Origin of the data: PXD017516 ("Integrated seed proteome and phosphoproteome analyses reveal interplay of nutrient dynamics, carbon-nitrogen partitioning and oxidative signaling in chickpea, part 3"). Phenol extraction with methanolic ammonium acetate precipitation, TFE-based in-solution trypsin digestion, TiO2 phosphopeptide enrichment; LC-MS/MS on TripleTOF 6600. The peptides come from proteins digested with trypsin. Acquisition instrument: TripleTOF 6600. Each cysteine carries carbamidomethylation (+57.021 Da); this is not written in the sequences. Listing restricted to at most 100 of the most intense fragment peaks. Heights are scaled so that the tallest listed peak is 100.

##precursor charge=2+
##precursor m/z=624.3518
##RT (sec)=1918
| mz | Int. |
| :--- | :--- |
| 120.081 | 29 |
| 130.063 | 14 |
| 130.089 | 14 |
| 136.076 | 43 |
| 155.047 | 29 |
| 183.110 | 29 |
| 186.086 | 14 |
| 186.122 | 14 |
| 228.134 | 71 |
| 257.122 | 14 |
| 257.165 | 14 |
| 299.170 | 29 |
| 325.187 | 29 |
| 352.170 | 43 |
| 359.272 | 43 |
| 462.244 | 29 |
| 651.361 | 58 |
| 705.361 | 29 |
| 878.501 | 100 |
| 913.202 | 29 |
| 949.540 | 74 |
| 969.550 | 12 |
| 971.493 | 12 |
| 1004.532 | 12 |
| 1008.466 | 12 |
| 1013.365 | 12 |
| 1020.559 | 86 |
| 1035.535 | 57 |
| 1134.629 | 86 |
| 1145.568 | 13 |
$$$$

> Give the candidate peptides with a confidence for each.
INAAQVYELVK
Certainty: 99%

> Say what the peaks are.
130.089	y1-NH3
136.076	Y immonium
186.086	internal NA
228.134	b2
299.170	b3
359.272	y3
651.361	y5
878.501	y7
949.540	y8
1020.559	y9
1134.629	y10

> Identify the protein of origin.
Uncharacterized protein LOC101504355 (LOC101504355, A0A1S2XWF6), residues 468 to 478.

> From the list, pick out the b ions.
b2 and b3.

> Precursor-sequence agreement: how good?
That is an error of -2.5 ppm, since the calculated m/z is 624.3533.

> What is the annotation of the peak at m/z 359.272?
What appears at m/z 359.272 is y3, namely the last 3 residues (LVK), charge 1+.